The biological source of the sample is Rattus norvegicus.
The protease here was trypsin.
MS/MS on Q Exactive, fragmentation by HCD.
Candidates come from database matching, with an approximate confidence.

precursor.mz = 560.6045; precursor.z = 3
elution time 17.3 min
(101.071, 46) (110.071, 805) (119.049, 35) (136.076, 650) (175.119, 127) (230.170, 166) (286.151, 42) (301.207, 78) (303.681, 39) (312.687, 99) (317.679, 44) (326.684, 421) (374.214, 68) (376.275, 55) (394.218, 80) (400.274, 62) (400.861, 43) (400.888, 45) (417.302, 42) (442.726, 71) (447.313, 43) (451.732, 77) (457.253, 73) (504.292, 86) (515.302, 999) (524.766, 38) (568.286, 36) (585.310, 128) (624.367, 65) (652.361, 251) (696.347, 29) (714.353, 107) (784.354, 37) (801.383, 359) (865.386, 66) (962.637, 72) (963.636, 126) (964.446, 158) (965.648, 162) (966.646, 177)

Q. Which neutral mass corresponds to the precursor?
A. Computed: 1678.792 Da. Method: (m/z − 1.00728) × 3.

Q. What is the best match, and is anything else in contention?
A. (tmt)-AVDHYSEQM(ox)AQR
Reliability: confident, 99%
Also possible: none in contention

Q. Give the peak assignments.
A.
m/z 175.119: y1
m/z 374.214: y3
m/z 865.386: y7
m/z 301.207: b1
m/z 400.274: b2
m/z 515.302: b3
m/z 652.361: b4
m/z 326.684: b4 2+
m/z 451.732: b6 2+
m/z 286.151: y2-NH3
m/z 457.253: y4-CH4SO
m/z 585.310: y5-CH4SO
m/z 714.353: y6-CH4SO
m/z 801.383: y7-CH4SO
m/z 964.446: y8-CH4SO
m/z 317.679: b4-H2O 2+
m/z 442.726: b6-H2O 2+
m/z 624.367: a4
m/z 101.071: immonium Q
m/z 110.071: immonium H
m/z 136.076: immonium Y
m/z 230.170: tag ion

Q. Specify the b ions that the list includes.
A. b1, b2, b3, b4 and b6.